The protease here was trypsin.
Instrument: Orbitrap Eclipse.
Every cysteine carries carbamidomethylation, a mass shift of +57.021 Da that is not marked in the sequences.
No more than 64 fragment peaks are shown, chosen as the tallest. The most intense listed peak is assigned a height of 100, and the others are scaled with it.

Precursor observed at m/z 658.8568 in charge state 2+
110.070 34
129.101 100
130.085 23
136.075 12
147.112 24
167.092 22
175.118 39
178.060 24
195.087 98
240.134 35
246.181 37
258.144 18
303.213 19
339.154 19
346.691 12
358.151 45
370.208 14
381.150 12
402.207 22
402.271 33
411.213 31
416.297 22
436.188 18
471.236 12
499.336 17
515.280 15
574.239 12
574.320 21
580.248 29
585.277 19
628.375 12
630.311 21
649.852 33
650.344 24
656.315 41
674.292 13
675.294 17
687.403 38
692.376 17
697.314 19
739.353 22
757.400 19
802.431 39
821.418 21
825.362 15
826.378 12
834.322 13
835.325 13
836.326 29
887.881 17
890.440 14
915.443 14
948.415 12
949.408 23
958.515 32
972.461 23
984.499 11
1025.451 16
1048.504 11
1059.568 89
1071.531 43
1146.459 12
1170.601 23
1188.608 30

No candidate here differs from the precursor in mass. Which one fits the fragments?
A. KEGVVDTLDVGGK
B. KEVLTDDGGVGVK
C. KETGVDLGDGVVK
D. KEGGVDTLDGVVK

C
Matched b and y ions: 5 for A, 9 for B, 16 for C and 10 for D.

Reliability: 99%
Fragment ions: 147.112 = y1, 246.181 = y2, 402.271 = y4, 574.320 = y6, 687.403 = y7, 802.431 = y8, 958.515 = y10, 1059.568 = y11, 1188.608 = y12, 258.144 = b2, 515.280 = b5, 630.311 = b6, 915.443 = b9, 972.461 = b10, 1071.531 = b11, 1170.601 = b12, 129.101 = y1-H2O, 130.085 = y1-NH3, 240.134 = b2-H2O, 649.852 = precursor-H2O 2+, 650.344 = precursor-NH3 2+
Apparently also in the isolation window: AQHGDAPFAELCTHCEK (3+, m/z 657.62): 436.188 = y3, 580.248 = b6, 674.292 = y5, 834.322 = y6